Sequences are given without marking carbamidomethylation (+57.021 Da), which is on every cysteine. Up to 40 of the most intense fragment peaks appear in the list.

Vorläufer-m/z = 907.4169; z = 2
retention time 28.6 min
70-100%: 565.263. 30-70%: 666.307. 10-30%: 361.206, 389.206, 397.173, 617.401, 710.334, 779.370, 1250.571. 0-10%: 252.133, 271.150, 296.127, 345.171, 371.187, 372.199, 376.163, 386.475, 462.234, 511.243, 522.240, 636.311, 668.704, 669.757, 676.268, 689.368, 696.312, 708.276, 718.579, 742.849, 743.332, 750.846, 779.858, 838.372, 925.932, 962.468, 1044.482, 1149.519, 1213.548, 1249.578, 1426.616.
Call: VSTTPANDQFSTPATGYG - 90%
Share of listed intensity explained: 42%
Protein: Iron-regulated outer membrane virulence protein (CCNA_01196, A0A0H3C8V7)
Protein positions: 277-294
Observed mass: 1812.819 Da
Peptide ends: one end was not made by the enzyme
Residues whose order the peaks leave open: V1-T4, P5-S11, P13-A14, G16-G18
Explained peaks: 296.127 is y(3) | 371.187 is b(4)-H2O | 389.206 is b(4) | 397.173 is y(4) | 565.263 is y(6) | 666.307 is y(7) | 1044.482 is b(10)-NH3 | 1249.578 is b(12)

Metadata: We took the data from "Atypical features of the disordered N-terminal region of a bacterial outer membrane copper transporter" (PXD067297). The material is from Caulobacter vibrioides NA1000. The sample: strain: NA1000; medium: PYE. Peptides were produced with trypsin as the protease. Recorded on timsTOF Pro.